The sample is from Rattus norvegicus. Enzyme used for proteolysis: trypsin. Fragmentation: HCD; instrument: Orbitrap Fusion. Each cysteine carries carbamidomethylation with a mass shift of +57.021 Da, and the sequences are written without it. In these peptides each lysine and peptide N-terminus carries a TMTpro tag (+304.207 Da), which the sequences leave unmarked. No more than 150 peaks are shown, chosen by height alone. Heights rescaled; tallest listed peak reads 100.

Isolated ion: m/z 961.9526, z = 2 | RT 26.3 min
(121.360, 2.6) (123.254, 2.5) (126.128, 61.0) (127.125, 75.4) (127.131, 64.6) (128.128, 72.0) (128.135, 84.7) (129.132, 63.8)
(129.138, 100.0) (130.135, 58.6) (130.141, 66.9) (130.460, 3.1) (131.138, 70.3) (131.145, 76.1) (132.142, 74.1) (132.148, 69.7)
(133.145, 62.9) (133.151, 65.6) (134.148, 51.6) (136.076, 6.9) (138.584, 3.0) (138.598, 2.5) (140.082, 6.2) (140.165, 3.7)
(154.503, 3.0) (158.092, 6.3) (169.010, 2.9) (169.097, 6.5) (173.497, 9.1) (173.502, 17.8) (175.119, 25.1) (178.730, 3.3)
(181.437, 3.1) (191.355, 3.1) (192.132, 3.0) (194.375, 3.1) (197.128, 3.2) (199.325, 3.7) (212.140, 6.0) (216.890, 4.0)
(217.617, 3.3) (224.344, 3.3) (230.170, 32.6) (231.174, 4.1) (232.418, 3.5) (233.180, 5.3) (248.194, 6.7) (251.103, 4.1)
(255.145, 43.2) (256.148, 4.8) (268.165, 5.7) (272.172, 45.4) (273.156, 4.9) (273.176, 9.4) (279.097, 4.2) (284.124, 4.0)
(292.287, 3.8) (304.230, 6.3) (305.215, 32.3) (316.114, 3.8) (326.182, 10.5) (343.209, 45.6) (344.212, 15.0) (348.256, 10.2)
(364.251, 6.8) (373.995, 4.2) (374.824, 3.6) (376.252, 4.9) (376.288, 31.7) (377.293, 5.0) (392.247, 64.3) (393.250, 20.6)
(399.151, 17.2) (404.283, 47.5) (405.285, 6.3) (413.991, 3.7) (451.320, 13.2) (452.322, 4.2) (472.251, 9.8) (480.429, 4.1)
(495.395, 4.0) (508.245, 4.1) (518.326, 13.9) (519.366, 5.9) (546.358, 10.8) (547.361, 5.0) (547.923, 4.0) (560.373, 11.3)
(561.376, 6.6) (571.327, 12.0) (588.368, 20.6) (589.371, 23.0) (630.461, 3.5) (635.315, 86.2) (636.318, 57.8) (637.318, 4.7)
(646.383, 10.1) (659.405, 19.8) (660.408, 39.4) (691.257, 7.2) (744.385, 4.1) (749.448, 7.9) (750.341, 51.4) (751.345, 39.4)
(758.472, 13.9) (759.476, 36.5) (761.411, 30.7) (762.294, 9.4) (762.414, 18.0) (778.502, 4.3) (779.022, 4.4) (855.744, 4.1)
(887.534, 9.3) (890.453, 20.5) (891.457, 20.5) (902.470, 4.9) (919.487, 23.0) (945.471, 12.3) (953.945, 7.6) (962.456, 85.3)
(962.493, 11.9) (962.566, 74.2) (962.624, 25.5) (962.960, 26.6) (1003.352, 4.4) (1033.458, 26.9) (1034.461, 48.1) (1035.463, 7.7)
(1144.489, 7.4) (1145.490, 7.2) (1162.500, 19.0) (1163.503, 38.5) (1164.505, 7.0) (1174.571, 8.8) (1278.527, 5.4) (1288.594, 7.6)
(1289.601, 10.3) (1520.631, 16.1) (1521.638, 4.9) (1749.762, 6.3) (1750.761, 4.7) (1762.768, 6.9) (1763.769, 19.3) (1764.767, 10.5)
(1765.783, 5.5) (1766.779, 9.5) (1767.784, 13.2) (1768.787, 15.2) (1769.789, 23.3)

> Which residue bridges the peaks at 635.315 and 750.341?
The gap amounts to 115.026; the matching residue is aspartate (D) at residue mass 115.027.

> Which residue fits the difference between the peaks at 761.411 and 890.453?
Observed difference: 129.042. Matching residue: glutamate (E). Residue mass: 129.043.

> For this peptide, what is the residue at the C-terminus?
The residue is arginine (R).

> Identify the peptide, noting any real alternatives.
VNQDEPADDYEAPR
Certainty: firm, 99%

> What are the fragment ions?
126.128 reporter ion
127.125 reporter ion
127.131 reporter ion
128.128 reporter ion
128.135 reporter ion
129.132 reporter ion
129.138 reporter ion
130.135 reporter ion
130.141 reporter ion
131.138 reporter ion
131.145 reporter ion
132.142 reporter ion
132.148 reporter ion
133.145 reporter ion
133.151 reporter ion
134.148 reporter ion
136.076 Imm-Y
158.092 y_1-NH3
175.119 y_1
255.145 y_2-NH3
256.148 y_2-NH3 M+1
272.172 y_2
273.176 y_2 M+1
284.124 int PAD
305.215 cleaved tag
326.182 y_3-NH3
343.209 y_3
344.212 y_3 M+1
376.288 a_1
377.293 a_1 M+1
399.151 int PADD
404.283 b_1
405.285 b_1 M+1
472.251 y_4
518.326 b_2
635.315 y_5
636.318 y_5 M+1
637.318 y_5 M+2
646.383 b_3
691.257 int PADDYE
744.385 b_4-NH3
750.341 y_6
751.345 y_6 M+1
761.411 b_4
762.414 b_4 M+1
890.453 b_5
891.457 b_5 M+1
1033.458 y_9
1144.489 y_10-H2O
1145.490 y_10-H2O M+1
1162.500 y_10
1288.594 b_9
1289.601 b_9 M+1

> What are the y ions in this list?
y1, y2, y3, y4, y5, y6, y9 and y10.

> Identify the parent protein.
Rho guanine nucleotide exchange factor 4 (Arhgef4, D3ZKB4), residues 1312 to 1325; number of other genes with the same peptide: 1.